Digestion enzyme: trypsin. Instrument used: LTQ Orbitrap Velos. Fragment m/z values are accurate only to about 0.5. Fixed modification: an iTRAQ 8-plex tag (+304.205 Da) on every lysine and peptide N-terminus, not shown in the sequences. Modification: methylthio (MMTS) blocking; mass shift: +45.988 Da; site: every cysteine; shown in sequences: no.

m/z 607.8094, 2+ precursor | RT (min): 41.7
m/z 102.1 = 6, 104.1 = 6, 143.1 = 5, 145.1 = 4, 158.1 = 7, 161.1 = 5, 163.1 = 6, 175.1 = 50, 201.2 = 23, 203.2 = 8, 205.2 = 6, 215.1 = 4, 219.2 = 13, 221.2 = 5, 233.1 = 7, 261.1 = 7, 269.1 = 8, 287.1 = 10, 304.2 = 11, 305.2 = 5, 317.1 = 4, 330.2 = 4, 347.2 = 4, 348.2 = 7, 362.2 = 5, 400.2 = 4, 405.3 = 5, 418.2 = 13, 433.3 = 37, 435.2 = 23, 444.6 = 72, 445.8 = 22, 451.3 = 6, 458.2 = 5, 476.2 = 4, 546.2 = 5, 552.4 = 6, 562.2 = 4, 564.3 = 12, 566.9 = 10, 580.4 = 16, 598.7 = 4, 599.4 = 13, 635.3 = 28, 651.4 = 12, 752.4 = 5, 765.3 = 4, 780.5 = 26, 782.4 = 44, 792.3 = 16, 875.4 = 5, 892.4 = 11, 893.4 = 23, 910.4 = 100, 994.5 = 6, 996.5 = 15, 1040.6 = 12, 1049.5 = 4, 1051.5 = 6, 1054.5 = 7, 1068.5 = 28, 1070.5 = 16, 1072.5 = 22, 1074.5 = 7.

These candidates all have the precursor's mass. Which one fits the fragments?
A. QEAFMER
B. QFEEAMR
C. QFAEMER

C, QFAEMER. Matched b and y ions per candidate: 8 for A, 6 for B and 11 for C.

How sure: 0.98
Peak annotations: immonium M at 104.1 | y1-NH3 at 158.1 | y1 at 175.1 | y2-NH3 at 287.1 | y2 at 304.2 | a1 at 405.3 | y3-NH3 at 418.2 | b1 at 433.3 | y3 at 435.2 | y4-H2O at 546.2 | a2 at 552.4 | y4 at 564.3 | b2 at 580.4 | y5 at 635.3 | b3 at 651.4 | a4 at 752.4 | y6-NH3 at 765.3 | b4 at 780.5 | y6 at 782.4 | b5-H2O at 893.4 | b6 at 1040.6